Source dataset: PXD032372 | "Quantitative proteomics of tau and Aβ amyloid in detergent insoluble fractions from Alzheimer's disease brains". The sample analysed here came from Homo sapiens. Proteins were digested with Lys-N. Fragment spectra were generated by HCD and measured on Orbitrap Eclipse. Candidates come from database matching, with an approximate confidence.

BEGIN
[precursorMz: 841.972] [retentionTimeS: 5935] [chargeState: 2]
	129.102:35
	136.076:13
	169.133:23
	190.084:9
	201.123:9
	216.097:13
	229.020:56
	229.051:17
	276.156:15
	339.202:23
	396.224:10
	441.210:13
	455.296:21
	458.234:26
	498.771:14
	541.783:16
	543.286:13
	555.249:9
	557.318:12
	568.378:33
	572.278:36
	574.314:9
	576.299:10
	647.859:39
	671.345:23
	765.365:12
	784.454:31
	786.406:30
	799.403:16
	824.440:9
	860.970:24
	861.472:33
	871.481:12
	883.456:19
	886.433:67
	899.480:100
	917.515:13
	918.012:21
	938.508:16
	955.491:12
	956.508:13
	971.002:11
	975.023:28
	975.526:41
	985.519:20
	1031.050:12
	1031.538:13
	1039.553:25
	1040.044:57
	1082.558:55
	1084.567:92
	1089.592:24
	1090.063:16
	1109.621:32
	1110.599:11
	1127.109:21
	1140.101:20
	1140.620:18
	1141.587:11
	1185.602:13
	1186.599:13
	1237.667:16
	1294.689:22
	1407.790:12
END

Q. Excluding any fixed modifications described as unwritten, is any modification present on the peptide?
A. No.

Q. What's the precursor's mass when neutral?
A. 1681.929 Da = 2 × (m/z − 1.00728).

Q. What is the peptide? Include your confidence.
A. KSVLEGGDIPLQGLSGL
Certainty: probable, 90%

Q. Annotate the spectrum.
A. 276.156 y3 +SGL | 574.314 y6 +QGL | 784.454 y8 +PL | 557.318 b5 | 786.406 b8 +GGD | 899.480 b9 +I | 498.771 b10++ +P | 1109.621 b11 +L | 1237.667 b12 +Q | 1294.689 b13 +G | 647.859 b13++ | 1407.790 b14 +L | 871.481 a9 | 339.202 int. PLQ | 396.224 int. PLQG
Probably co-isolated: KGVGIISEGNETVEDIAARLNIPVSQVNPRDA, charge 4, m/z 841.19; its peaks: 455.296 b5 | 458.234 y4 | 568.378 b6 | 572.278 y5 | 671.345 y6 | 799.403 y7 | 886.433 y8 | 1082.558 y10 | 1084.567 b11 | 1185.602 b12